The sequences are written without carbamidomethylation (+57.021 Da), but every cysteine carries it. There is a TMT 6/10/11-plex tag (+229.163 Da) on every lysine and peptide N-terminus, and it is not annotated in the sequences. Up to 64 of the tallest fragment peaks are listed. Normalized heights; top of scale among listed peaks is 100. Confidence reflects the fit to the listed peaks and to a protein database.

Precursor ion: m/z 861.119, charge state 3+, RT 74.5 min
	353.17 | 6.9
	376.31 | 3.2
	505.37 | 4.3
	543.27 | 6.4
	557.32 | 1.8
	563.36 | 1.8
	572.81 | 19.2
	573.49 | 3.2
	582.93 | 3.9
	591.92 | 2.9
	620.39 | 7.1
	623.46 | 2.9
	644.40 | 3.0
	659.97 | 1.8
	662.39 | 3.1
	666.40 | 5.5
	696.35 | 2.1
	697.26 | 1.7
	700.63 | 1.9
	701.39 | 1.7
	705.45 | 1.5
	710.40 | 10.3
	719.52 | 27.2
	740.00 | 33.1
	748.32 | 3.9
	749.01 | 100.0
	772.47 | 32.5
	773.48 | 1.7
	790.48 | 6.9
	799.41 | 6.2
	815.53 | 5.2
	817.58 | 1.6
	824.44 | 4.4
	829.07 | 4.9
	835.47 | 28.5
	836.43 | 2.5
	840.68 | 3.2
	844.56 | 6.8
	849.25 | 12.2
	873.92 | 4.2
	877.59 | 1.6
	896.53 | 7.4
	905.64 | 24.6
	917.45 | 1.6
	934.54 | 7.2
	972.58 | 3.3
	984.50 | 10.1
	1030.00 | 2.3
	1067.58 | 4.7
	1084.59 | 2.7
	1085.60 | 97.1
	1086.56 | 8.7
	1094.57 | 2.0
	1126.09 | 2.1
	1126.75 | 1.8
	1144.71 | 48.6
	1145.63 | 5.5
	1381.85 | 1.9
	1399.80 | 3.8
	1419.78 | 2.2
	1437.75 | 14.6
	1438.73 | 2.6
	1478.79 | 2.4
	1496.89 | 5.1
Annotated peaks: y_1 at 376.31, y_2 at 505.37, y_3 at 620.39, y_4 at 748.32, y_5 at 835.47, y_6 at 934.54, y_8 at 1144.71, y_8++ at 572.81, y_9++ at 623.46, y_11 at 1399.80, y_12 at 1496.89, y_12++ at 749.01, y_13++ at 799.41, y_15++ at 905.64, y_19++ at 1126.09, b_3 at 557.32, b_4 at 644.40, b_5 at 772.47, b_7 at 984.50, b_8 at 1085.60, b_12 at 1437.75, b_12++ at 719.52, b_14++ at 824.44, b_15++ at 873.92, y_12-H2O++ at 740.00, y_13-H2O++ at 790.48, y_15-H2O++ at 896.53, b_8-H2O at 1067.58, b_12-H2O at 1419.78, b_12-H2O++ at 710.40, b_14-H2O++ at 815.53, b_17-H2O++ at 972.58, b_5 isotope at 773.48, y_5 isotope at 836.43, b_8 isotope at 1086.56, y_8 isotope at 1145.63, b_12 isotope at 1438.73
Best hit: TPESQPDTPPGTPLVSQDEK, high, 99%
Modifications: only the fixed ones | Formula: C106[13C]8H183N25[15N]2O40 | Calculated monoisotopic mass: 2580.3325 Da | Cleavages seen: 15 of 19 | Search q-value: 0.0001 | Order not fixed by the main ion series: P2-E3, P6-D7, P10-G11, P13-L14

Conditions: Species of origin: Homo sapiens. The peptides come from proteins digested with trypsin. MS instrument: Orbitrap Fusion Lumos | fragmentation: CID. Fragment tolerance: 0.5 m/z.